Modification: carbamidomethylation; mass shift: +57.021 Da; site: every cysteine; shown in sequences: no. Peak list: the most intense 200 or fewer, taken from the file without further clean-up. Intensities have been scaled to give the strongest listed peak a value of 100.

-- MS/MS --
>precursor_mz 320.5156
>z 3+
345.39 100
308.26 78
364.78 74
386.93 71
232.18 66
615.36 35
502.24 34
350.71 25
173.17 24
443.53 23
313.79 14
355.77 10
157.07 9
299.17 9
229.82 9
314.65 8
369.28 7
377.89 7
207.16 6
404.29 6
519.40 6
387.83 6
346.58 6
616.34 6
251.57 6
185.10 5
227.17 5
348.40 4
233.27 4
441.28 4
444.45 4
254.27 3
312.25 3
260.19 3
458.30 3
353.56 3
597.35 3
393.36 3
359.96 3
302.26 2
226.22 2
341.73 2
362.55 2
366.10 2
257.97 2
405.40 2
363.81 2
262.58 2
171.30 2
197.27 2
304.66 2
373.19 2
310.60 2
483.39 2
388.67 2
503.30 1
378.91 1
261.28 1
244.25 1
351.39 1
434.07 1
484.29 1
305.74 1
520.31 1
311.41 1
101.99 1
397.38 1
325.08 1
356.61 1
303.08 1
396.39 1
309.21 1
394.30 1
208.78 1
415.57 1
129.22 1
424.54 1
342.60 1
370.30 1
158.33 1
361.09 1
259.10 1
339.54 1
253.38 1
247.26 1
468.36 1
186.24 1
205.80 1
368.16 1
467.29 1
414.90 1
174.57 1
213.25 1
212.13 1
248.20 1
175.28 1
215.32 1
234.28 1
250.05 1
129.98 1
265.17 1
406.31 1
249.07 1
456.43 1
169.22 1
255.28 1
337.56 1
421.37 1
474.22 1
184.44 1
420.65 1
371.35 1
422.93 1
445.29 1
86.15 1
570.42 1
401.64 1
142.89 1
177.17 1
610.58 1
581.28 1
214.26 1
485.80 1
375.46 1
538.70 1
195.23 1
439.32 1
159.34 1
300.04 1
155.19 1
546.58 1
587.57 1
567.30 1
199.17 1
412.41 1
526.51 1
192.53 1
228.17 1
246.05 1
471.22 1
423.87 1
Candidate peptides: {"SREEILGR": 0.90}
Modifications: none | Elemental formula: C39H70N14O14 | Theoretical neutral mass: 958.5196 Da | Error: +5.6 ppm | Matched intensity: 59% | Backbone bonds with an ion: 4 of 7 | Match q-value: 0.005 | Measured neutral mass: 958.525 Da | Cleavage: one end was not made by the enzyme | Residues the ladder does not order: S1-E4
Fragment ions:
345.39: y3
308.26: b5^2
364.78: b6^2
232.18: y2
615.36: b5
502.24: b4
173.17: y3^2
355.77: b6-H2O^2
157.07: y1-H2O
299.17: b5-H2O^2
229.82: y4^2
616.34: b5 iso1
227.17: b2-NH3
458.30: y4
393.36: b7^2
226.22: b2-H2O
503.30: b4 iso1

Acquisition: The sample comes from Arabidopsis thaliana. Sample details: material: recombinant phototropin2 protein. The digest was prepared with trypsin. The mass spectrometer used for acquisition was LTQ Orbitrap. The fragment scans are low resolution (about ±0.5 m/z).